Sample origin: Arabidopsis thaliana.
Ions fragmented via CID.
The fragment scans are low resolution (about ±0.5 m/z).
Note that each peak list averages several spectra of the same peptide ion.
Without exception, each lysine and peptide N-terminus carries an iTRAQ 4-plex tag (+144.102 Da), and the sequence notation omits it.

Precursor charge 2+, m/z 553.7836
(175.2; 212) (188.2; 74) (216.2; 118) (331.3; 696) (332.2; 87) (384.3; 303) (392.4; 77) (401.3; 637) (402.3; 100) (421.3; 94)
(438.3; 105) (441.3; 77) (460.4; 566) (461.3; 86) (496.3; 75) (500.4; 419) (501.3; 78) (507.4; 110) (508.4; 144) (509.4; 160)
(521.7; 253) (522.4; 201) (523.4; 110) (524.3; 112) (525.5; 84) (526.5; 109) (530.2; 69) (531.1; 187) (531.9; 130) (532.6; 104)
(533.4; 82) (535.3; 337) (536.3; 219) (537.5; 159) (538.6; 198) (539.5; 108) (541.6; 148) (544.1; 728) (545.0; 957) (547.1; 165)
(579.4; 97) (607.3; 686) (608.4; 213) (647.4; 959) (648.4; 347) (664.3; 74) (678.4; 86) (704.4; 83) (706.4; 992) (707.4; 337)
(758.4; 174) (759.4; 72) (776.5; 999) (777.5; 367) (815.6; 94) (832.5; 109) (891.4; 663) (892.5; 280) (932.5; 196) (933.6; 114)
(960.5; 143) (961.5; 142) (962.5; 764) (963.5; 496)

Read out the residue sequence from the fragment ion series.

A neutral mass of 1105.553 Da follows from the precursor at m/z 553.7836 with charge 2+.

y series, C-terminal end first, starting from the mass of water plus a proton (19.018):
y1 175.2: +156.2 = R
y3 401.3: +226.1 = a gap consistent with E + P, or L/I + L/I
y4 500.4: +99.1 = V
y5 647.4: +147.0 = F
y6 776.5: +129.1 = E
y7 891.4: +114.9 = D
The gap from the last y ion to the whole peptide (MH+) is 215.2, which corresponds to A with the terminal +144.10

b series from the N-terminal end, starting value H+ (1.007):
b1 216.2: +215.2 = A with the terminal +144.10
b2 331.3: +115.1 = D
b3 460.4: +129.1 = E
b4 607.3: +146.9 = F
b5 706.4: +99.1 = V
b7 932.5: +226.1 = a gap consistent with E + P, or L/I + L/I
The last b ion falls 156.0 short of MH+ minus water, which corresponds to R

That gives ADEFV(226.1 Da)R; these steps do not settle the rest.

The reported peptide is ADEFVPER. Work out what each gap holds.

Gap 226.1 -> PE (226.095)
Its calculated mass is 1105.553 Da, and the precursor gives 1105.553.

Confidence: almost certain, 99%
Assignments:
y1	175.2
a1	188.2
b1	216.2
b2	331.3
y3-NH3	384.3
y3	401.3
y3 M+1	402.3
b3	460.4
b3 M+1	461.3
y4	500.4
y4 M+1	501.3
precursor-H2O^2+	545.0
a4	579.4
b4	607.3
b4 M+1	608.4
y5	647.4
y5 M+1	648.4
a5	678.4
b5	706.4
b5 M+1	707.4
y6	776.5
y6 M+1	777.5
y7	891.4
y7 M+1	892.5
b7	932.5
b7 M+1	933.6